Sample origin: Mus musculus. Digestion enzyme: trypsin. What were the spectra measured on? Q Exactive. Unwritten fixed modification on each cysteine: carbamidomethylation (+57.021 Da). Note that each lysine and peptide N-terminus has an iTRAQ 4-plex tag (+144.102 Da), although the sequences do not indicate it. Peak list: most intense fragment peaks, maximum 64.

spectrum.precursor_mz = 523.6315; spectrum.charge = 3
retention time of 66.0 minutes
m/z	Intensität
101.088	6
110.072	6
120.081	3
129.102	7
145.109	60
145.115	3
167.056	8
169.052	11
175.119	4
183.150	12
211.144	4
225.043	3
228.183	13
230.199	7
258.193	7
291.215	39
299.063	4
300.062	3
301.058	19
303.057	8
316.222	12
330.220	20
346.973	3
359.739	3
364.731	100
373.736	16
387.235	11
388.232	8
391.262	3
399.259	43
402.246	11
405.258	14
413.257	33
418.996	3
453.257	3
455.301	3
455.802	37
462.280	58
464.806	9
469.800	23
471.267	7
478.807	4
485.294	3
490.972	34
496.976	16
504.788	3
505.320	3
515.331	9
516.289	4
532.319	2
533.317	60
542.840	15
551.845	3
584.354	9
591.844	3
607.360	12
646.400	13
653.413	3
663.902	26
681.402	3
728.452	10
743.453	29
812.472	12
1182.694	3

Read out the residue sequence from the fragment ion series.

Precursor neutral mass is 1567.873 Da (m/z 523.6315, charge state 3+).

y series read C-terminus first; origin at water plus a proton (19.018):
y1 291.215: +272.197 = K(+144.10)
y2 405.258: +114.043 = N
y3 462.280: +57.022 = G
y4 533.317: +71.037 = A
y5 646.400: +113.083 = L/I
y6 743.453: +97.053 = P
Spacing between the final y ion and MH+: 825.43 = a gap, left open

b series | from N-terminus | start H+ (1.007):
b1 258.193: +257.186 = L/I with the terminal +144.10
b2 387.235: +129.042 = E

The complement of y 743.453 lies 439.20 from b 387.235: a gap, left open

That gives LE<439.20>PLAGNK; these steps do not settle the rest. Any L could be I.

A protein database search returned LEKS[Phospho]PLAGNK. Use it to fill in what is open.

K[iTRAQ4plex]S[Phospho] weighs 439.195, for the gap of 439.20.
Calculated mass 1567.870 Da; observed 1567.873 Da.

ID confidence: 0.99
Peak assignments:
| m/z | ion |
|---|---|
| 291.215 | y1 |
| 405.258 | y2 |
| 462.280 | y3 |
| 533.317 | y4 |
| 646.400 | y5 |
| 743.453 | y6 |
| 258.193 | b1 |
| 387.235 | b2 |
| 330.220 | b3 2+ |
| 388.232 | y2-NH3 |
| 516.289 | y4-NH3 |
| 812.472 | y7-H3PO4 |
| 542.840 | y8-H3PO4 2+ |
| 607.360 | y9-H3PO4 2+ |
| 728.452 | b4-H3PO4 |
| 364.731 | b4-H3PO4 2+ |
| 413.257 | b5-H3PO4 2+ |
| 469.800 | b6-H3PO4 2+ |
| 505.320 | b7-H3PO4 2+ |
| 230.199 | a1 |
| 490.972 | precursor-H3PO4 3+ |
| 183.150 | int. PL-CO |
| 211.144 | int. PL |
| 402.246 | int. EK |
| 145.109 | cleaved tag |